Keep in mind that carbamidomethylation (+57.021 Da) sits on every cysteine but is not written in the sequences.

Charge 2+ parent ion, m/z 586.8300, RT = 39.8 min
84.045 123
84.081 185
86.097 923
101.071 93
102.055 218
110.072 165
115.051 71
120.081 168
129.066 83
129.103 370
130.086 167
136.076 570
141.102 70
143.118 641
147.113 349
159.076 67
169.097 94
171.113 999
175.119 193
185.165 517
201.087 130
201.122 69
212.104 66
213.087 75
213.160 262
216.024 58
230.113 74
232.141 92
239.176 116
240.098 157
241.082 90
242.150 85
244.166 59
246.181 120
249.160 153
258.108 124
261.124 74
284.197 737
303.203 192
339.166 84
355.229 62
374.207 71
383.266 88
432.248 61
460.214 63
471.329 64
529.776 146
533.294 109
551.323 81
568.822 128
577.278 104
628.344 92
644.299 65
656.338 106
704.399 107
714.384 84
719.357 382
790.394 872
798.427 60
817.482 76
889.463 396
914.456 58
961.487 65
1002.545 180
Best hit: AVLVAGETEGVK
Match probability: 0.99
Elemental formula: C51H89N13O18
Monoisotopic mass: 1171.6449 Da
Precursor mass error: +0.5 ppm
Matched intensity: 67%
Taxon: Ectocarpus siliculosus
Observed mass: 1171.645 Da
Order not shown by the fragments: A1-V2, G6-E7
Peak labels: 147.113 [y1], 246.181 [y2], 303.203 [y3], 432.248 [y4], 533.294 [y5], 719.357 [y7], 790.394 [y8], 889.463 [y9], 1002.545 [y10], 171.113 [b2], 284.197 [b3], 383.266 [b4], 129.103 [y1-H2O], 130.086 [y1-NH3], 143.118 [a2], 101.071 [AG-CO internal], 129.066 [AG internal], 185.165 [VL-CO internal], 213.160 [VL internal], 240.098 [AGE-H2O internal], 258.108 [AGE internal], 84.045 [imm E-H2O], 84.081 [imm K-NH3], 86.097 [imm L/I], 102.055 [imm E]

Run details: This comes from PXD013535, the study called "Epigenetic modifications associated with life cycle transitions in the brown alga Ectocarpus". The sample material stems from Ectocarpus siliculosus. The sample: strain: Ec32; material: histones from isolated nuclei; extract: acid-extracted histones, SDS-PAGE gel band, protease digest. The digesting enzyme was trypsin. Spectra were recorded on Q Exactive HF-X using HCD fragmentation.